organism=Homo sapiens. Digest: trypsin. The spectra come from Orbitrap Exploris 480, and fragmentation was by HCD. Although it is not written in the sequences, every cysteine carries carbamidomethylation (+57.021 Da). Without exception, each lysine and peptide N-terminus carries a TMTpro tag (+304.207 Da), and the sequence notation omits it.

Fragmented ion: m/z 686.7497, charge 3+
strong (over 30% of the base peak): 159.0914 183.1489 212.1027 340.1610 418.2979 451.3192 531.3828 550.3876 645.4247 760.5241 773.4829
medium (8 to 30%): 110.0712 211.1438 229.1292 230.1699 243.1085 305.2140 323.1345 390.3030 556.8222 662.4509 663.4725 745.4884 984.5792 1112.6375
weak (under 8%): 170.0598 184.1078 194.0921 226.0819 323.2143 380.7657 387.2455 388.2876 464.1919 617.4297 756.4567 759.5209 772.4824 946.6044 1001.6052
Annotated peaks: 159.0914 W immonium, 183.1489 internal PL-CO, 184.1078 internal PN-CO, 211.1438 internal PL, 212.1027 internal PN, 243.1085 internal NQ, 305.2140 cleaved tag, 340.1610 internal NQP, 380.7657 y4++, 390.3030 a1, 418.2979 b1, 451.3192 y1, 531.3828 b2, 550.3876 y2, 617.4297 a3, 645.4247 b3, 663.4725 y3, 745.4884 a4, 756.4567 b4-NH3, 760.5241 y4, 773.4829 b4, 946.6044 y5, 984.5792 b6, 1112.6375 b7
Likeliest peptide: LLNQPNQWPLVK
Match confidence: 99%
Elemental formula: C84[13C]14H158N20[15N]4O23 | Explained intensity: 85% | Measured neutral mass: 2057.227 Da | Stretches of unproven order: P5-N6